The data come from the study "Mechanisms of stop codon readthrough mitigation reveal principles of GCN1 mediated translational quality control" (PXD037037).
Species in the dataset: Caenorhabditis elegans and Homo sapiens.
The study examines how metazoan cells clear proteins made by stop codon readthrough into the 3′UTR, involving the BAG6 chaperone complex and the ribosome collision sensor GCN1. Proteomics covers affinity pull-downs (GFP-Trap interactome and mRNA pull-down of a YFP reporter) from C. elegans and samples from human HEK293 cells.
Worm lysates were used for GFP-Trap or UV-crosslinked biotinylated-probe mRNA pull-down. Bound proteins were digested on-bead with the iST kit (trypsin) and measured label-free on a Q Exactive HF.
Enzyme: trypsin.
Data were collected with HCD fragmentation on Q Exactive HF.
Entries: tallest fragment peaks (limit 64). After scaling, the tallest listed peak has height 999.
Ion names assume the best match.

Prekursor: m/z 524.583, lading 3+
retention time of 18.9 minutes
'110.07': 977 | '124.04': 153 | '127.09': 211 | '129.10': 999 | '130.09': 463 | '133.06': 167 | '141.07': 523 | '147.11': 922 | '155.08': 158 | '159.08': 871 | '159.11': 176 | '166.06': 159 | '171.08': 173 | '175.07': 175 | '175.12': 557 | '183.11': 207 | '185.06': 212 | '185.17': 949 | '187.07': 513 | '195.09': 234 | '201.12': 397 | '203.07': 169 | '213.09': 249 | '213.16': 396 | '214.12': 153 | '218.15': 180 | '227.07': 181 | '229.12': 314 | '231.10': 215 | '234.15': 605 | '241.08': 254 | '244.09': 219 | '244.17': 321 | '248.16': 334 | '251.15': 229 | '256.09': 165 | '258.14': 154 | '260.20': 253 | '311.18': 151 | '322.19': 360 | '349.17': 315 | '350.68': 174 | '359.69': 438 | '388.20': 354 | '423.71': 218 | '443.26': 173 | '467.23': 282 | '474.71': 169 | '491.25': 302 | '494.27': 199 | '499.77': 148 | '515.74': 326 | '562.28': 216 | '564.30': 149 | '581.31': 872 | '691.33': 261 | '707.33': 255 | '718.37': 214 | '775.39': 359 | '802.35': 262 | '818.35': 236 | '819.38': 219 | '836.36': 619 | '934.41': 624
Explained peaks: 129.10 y_1-18, 130.09 y_1-17, 147.11 y_1, 159.08 a_2, 187.07 b_2, 258.14 y_2-17, 443.26 y_4, 499.77 y_9^2, 564.30 y_10^2
Proposed peptide: GEEEEDQGVRPAQK
ID confidence: fairly high, 90%
Alternatives: none in contention
PTMs: none
Bonds covered: 5 of 13
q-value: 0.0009
Neutral mass: 1570.727 Da
Residues whose order the peaks leave open: G1-E2, D6-R10, P11-Q13
Looks chimeric with: IDQENVDSK, charge 2, m/z 524.25; its peaks: 229.12 b_2, 234.15 y_2, 349.17 y_3, 562.28 y_5, 691.33 y_6, 819.38 y_7, 934.41 y_8